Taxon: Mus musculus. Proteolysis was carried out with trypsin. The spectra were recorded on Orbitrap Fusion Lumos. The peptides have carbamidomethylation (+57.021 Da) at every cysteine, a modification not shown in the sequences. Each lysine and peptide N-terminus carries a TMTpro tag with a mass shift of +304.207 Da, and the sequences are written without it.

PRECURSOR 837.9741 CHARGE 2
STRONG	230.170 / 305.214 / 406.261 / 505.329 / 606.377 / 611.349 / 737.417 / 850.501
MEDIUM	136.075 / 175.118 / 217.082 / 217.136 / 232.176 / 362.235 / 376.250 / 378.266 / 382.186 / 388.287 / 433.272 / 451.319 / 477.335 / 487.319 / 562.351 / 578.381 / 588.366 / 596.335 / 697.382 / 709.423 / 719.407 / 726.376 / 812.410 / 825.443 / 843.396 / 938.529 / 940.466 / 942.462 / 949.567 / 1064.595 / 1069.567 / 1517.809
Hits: {"TVTMIVDCK": 0.99}
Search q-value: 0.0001; Precursor neutral mass: 1673.934 Da
Ion assignments:
m/z 305.214: intact tag
m/z 378.266: a1
m/z 406.261: b1
m/z 451.319: y1
m/z 477.335: a2
m/z 487.319: b2-H2O
m/z 505.329: b2
m/z 578.381: a3
m/z 588.366: b3-H2O
m/z 606.377: b3
m/z 611.349: y2
m/z 709.423: a4
m/z 719.407: b4-H2O
m/z 726.376: y3
m/z 737.417: b4
m/z 825.443: y4
m/z 850.501: b5
m/z 938.529: y5
m/z 949.567: b6
m/z 1064.595: b7
m/z 1069.567: y6